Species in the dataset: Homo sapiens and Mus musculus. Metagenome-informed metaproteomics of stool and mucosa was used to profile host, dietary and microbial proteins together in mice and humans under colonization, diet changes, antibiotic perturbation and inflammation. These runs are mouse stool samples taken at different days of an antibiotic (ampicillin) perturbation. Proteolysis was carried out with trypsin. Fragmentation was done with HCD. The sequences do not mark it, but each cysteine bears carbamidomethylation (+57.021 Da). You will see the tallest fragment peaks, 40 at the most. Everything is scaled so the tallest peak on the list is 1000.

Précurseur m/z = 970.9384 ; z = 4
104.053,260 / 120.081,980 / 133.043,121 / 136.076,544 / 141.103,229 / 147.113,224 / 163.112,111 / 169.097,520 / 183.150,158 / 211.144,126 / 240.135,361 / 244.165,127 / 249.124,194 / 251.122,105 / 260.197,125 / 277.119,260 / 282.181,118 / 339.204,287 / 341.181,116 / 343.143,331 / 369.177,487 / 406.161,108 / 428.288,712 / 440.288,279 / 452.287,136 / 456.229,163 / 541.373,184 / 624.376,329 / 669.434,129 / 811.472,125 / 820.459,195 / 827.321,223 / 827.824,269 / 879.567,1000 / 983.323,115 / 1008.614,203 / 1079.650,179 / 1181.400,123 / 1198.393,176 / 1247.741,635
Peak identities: 879.567 -> y8, 120.081 -> imm(F), 428.288 -> y4, 1247.741 -> y12, 136.076 -> imm(Y), 169.097 -> int(PA), 369.177 -> int(PAAE), 240.135 -> int(PAA), 343.143 -> int(PMN), 624.376 -> y12++, 339.204 -> int(PLQ), 440.288 -> y8++, 104.053 -> imm(M), 277.119 -> b2, 141.103 -> int(PA-CO), 147.113 -> y1, 1008.614 -> y9, 249.124 -> a2, 541.373 -> y5, 1079.650 -> y10, 456.229 -> int(PMNI), 183.150 -> int(PL-CO), 452.287 -> int(PLQL), 669.434 -> y6, 211.144 -> int(PL), 260.197 -> y2, 1181.400 -> b9-NH3, 133.043 -> imm(C(cam)), 282.181 -> int(LPA), 983.323 -> b7, 406.161 -> b3
Matches: {"FEECCQENTPMNIFMCTYFMPAAEPLQLPAIK": "90%"}
Formula: C171H258N40O51S6 | Theoretical neutral mass: 3879.7149 Da | From protein: Vitamin D-binding protein (Gc, P21614) | Position in protein: 296-327 | Species: Mus musculus | Observed mass: 3879.724 Da